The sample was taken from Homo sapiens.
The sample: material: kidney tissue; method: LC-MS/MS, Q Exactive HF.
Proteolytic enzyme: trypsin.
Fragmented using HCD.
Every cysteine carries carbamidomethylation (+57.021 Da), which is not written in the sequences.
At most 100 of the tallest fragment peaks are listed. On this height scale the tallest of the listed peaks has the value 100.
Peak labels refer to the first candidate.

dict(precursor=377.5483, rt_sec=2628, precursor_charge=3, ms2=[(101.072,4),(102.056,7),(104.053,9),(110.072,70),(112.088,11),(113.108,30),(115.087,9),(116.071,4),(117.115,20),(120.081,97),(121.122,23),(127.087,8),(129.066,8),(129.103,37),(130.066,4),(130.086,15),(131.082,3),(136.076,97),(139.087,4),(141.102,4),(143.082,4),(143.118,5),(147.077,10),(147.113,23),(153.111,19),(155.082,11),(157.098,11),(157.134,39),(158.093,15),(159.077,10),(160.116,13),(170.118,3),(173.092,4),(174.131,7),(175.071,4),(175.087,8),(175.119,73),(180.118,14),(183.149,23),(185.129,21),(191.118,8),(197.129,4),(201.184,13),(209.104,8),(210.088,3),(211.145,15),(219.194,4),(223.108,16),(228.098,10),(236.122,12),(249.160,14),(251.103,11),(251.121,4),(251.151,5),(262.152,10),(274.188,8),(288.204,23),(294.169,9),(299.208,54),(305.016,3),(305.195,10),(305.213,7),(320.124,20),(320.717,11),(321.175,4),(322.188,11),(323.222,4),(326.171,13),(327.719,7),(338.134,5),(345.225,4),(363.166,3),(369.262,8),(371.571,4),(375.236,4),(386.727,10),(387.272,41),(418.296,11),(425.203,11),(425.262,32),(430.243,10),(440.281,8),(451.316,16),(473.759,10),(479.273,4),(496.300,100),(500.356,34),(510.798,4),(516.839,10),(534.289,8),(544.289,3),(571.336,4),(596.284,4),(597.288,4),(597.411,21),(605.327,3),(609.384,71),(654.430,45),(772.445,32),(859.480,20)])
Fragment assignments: 175.119: y1 +R; 288.204: y2 +L; 425.262: y3 +H; 496.300: y4 +A; 609.384: y5 +I; 305.195: y5^2; 772.445: y6 +Y; 386.727: y6^2; 859.480: y7 +S; 430.243: y7^2; 473.759: y8^2 +S; 185.129: b2 +LA; 158.093: y1-NH3; 479.273: y4-NH3; 157.134: a2; 320.124: internal-SSY-H2O; 322.188: internal-IAH; 338.134: internal-SSY; 110.072: imm(H); 112.088: imm(R-NH3); 136.076: imm(Y)
Assignment: LASSYIAHLR
Probability correct: 0.99
Runners-up: -
Precursor error: -1.2 ppm | Explained intensity: 41% | Bonds covered: 8 of 9 | Neutral mass: 1129.623 Da | Order taken from the database: L1-A2